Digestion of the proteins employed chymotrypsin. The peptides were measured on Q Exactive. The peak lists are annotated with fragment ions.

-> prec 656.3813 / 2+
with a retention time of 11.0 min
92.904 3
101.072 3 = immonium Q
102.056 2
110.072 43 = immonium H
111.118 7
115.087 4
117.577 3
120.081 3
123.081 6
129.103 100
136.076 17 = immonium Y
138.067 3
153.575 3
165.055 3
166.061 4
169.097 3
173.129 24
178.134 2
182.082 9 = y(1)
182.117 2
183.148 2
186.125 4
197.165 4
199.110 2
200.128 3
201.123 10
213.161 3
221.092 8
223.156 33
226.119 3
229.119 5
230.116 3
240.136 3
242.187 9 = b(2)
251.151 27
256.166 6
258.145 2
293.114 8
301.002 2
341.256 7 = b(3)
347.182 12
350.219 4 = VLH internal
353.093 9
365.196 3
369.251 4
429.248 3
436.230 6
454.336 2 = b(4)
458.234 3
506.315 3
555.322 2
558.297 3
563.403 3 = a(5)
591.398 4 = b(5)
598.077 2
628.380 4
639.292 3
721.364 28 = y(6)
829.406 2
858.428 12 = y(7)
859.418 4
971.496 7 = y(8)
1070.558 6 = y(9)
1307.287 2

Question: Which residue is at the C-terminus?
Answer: That is tyrosine (Y).

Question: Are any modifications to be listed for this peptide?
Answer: None to report.

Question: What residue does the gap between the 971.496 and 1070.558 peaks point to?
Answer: The residue mass of valine (V) is 99.068, which matches the gap of 99.062.

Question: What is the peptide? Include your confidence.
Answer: LKVLHPQRASY, 99%

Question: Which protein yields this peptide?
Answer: Stomatin-like protein 2 (Stoml, A0A0K2GK56), residues 92 to 102.